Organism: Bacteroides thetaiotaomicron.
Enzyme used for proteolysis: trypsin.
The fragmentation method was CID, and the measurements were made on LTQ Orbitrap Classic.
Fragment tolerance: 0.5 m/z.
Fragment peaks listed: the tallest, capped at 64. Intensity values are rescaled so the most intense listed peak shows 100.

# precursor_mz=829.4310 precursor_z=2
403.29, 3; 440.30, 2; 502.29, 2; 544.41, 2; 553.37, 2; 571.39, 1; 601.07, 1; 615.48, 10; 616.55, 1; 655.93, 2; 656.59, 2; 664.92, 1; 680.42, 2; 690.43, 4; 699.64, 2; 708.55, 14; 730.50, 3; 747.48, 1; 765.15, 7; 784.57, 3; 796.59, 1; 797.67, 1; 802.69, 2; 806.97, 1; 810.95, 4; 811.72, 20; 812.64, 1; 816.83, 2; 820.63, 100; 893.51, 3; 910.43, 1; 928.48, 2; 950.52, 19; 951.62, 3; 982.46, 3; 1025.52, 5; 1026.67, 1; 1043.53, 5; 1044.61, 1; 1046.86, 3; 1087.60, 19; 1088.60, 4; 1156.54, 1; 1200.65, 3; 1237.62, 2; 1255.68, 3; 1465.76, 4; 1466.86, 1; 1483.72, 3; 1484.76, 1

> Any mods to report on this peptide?
None.

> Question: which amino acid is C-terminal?
Arginine [R].

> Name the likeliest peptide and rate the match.
ELSQLHGYDLVLDR [99%]

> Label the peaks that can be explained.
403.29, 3 y3; 440.30, 2 b4-H2O; 502.29, 2 y4; 544.41, 2 y9++; 553.37, 2 b5-H2O; 571.39, 1 b5; 601.07, 1 none; 615.48, 10 y5; 616.55, 1 y5 iso1; 655.93, 2 none; 656.59, 2 none; 664.92, 1 none; 680.42, 2 none; 690.43, 4 b6-H2O; 699.64, 2 none; 708.55, 14 b6 or y12++; 730.50, 3 y6; 747.48, 1 none; 765.15, 7 y13++; 784.57, 3 none; 796.59, 1 none; 797.67, 1 none; 802.69, 2 none; 806.97, 1 none; 810.95, 4 none; 811.72, 20 none; 812.64, 1 none; 816.83, 2 none; 820.63, 100 precursor-H2O++; 893.51, 3 y7; 910.43, 1 none; 928.48, 2 b8; 950.52, 19 y8; 951.62, 3 y8 iso1; 982.46, 3 none; 1025.52, 5 b9-H2O; 1026.67, 1 b9-H2O iso1; 1043.53, 5 b9; 1044.61, 1 b9 iso1; 1046.86, 3 none; 1087.60, 19 y9; 1088.60, 4 y9 iso1; 1156.54, 1 none; 1200.65, 3 y10; 1237.62, 2 none; 1255.68, 3 b11; 1465.76, 4 b13-H2O; 1466.86, 1 b13-H2O iso1; 1483.72, 3 b13; 1484.76, 1 b13 iso1

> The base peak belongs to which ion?
Peak m/z 820.63 -> precursor-H2O++: the whole peptide after loss of water.

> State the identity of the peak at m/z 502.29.
The ion at m/z 502.29 is y4, corresponding to the last 4 residues (VLDR), charge 1+.

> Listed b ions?
b5, b8, b9, b11 and b13.

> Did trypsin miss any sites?
No.